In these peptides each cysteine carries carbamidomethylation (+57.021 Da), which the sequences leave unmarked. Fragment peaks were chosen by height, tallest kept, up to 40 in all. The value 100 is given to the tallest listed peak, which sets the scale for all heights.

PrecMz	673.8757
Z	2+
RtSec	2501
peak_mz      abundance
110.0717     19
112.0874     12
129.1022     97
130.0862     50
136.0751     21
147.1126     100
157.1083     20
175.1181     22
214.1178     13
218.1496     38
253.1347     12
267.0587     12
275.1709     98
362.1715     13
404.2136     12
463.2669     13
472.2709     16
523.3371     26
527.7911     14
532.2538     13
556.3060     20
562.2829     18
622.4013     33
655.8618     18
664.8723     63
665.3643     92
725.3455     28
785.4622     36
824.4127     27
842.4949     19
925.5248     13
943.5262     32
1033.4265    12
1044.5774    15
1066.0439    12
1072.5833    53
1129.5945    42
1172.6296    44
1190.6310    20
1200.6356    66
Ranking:
1) RGPLVVYGTEGAK | 0.99
Formula: C60H99N17O18; Monoisotopic mass: 1345.7354 Da; Precursor error: +1.1 ppm; Explained intensity: 85%; Cleavages seen: 9 of 12; Protein match: Large ribosomal subunit protein uL4 C-terminal domain-containing protein (AXG93_2779s1090, A0A176W4M1); Protein positions: 206-218; Protein's organism: Marchantia polymorpha; Precursor neutral mass: 1345.737 Da; Stretches of unproven order: G2-V5
Peak annotations: 112.0874 [Imm-R-NH3] | 129.1022 [y1-H2O] | 130.0862 [y1-NH3] | 136.0751 [Imm-Y] | 147.1126 [y1] | 218.1496 [y2] | 275.1709 [y3] | 404.2136 [y4] | 463.2669 [b9-H2O^2] | 472.2709 [b9^2] | 523.3371 [b5] | 527.7911 [b10-H2O^2] | 562.2829 [y6] | 622.4013 [b6] | 664.8723 [prec-H2O^2] | 665.3643 [prec-NH3^2] | 725.3455 [y7] | 785.4622 [b7] | 824.4127 [y8] | 842.4949 [b8] | 925.5248 [b9-H2O] | 943.5262 [b9] | 1044.5774 [a10] | 1072.5833 [b10] | 1129.5945 [b11] | 1172.6296 [y12-H2O] | 1190.6310 [y12] | 1200.6356 [b12]

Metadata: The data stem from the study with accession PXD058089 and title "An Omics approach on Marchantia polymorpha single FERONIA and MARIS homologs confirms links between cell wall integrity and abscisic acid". Organism: Marchantia polymorpha. Conditions of this sample: run type: fraction series; material: thallus with rhizoids; pooled conditions: Tak-1, Tak-2, Mpfer-1, Mpmri-1; extract: strong cation exchange fractionation; fraction: SCX fraction 8. Cleavage enzyme: trypsin. Data were collected with HCD fragmentation on Q Exactive Plus.